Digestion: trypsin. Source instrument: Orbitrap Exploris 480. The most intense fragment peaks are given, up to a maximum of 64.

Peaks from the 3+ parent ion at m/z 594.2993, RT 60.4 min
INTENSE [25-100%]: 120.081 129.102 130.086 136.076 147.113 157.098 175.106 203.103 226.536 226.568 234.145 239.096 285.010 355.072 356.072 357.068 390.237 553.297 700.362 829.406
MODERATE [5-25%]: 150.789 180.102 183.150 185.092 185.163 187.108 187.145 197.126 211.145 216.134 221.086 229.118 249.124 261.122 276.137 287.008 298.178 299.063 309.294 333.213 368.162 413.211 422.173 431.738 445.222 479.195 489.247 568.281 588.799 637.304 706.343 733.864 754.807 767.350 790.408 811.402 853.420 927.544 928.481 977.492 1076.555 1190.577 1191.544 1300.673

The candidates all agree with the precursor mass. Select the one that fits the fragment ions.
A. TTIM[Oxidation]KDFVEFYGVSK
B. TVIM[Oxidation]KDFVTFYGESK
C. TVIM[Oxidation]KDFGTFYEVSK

TTIM[Oxidation]KDFVEFYGVSK, labeled A. In terms of matched b and y ions, the counts are 12 for A, 2 for B and 3 for C.

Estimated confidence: firm
Interpreted peaks: 147.11 (y1 +K), 234.15 (y2 +S), 333.21 (y3 +V), 390.24 (y4 +G), 553.30 (y5 +Y), 700.36 (y6 +F), 829.41 (y7 +E), 928.48 (y8 +V), 1190.58 (y10 +DF), 203.10 (b2 +TT), 706.34 (b6), 853.42 (b7 +F), 129.10 (y1-H2O), 130.09 (y1-NH3), 216.13 (y2-H2O), 187.11 (y4-NH3 2+), 811.40 (y7-H2O), 1300.67 (y11-H2O), 185.09 (b2-H2O), 298.18 (b3-H2O), 175.11 (a2), 157.10 (internal-GV), 229.12 (internal-VE), 276.14 (internal-M[Oxidation]K), 368.16 (internal-FYG), 120.08 (immonium F), 136.08 (immonium Y)